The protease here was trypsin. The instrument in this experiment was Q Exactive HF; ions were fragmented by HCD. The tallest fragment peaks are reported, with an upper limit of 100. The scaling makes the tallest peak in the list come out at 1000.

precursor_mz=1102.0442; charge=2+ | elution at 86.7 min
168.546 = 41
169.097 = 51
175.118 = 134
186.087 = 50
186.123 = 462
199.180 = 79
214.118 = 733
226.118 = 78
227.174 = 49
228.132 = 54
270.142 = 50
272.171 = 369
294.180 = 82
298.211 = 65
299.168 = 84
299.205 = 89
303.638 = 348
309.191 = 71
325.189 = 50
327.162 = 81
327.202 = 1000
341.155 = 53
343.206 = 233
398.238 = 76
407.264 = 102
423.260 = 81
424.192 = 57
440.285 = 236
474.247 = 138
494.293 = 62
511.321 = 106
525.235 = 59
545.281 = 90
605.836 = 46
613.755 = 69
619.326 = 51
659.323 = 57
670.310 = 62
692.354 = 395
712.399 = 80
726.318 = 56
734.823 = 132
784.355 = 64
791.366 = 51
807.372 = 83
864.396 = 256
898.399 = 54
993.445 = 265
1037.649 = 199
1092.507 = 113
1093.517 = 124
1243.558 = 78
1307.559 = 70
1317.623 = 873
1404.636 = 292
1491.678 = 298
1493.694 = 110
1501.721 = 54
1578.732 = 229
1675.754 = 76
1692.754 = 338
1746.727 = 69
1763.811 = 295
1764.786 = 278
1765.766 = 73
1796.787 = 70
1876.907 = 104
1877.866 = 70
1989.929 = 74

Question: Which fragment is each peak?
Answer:
175.118: y1
272.171: y2
343.206: y3
474.247: y4
545.281: y5
692.354: y6
807.372: y7
864.396: y8
993.445: y9
1092.507: y10
1317.623: y12
659.323: y12^2
1404.636: y13
1491.678: y14
1578.732: y15
1692.754: y16
1763.811: y17
1876.907: y18
214.118: b2
327.202: b3
440.285: b4
511.321: b5
712.399: b7
1675.754: y16-NH3
309.191: b3-H2O
423.260: b4-NH3
494.293: b5-NH3
1493.694: b15-H2O
186.123: a2
299.205: a3
1093.517: precursor-NH3^2
169.097: int(AP)
186.087: int(AN)
199.180: int(LL-CO)
226.118: int(PQ)
227.174: int(LL)
228.132: int(QV)
298.211: int(LLA)
299.168: int(LAN)
325.189: int(PQV)

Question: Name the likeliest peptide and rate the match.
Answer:
* NVLLANSSSPQVEGDFAMAPR [99%]

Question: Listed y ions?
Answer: y1, y2, y3, y4, y5, y6, y7, y8, y9, y10, y12, y13, y14, y15, y16, y17 and y18.

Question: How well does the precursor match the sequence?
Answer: The calculated m/z equals 1102.0442; accordingly, the error equals 0.0 ppm.

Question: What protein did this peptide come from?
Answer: Protein angel homolog 1 (ANGEL1, Q9UNK9, Homo sapiens), residues 30 to 50.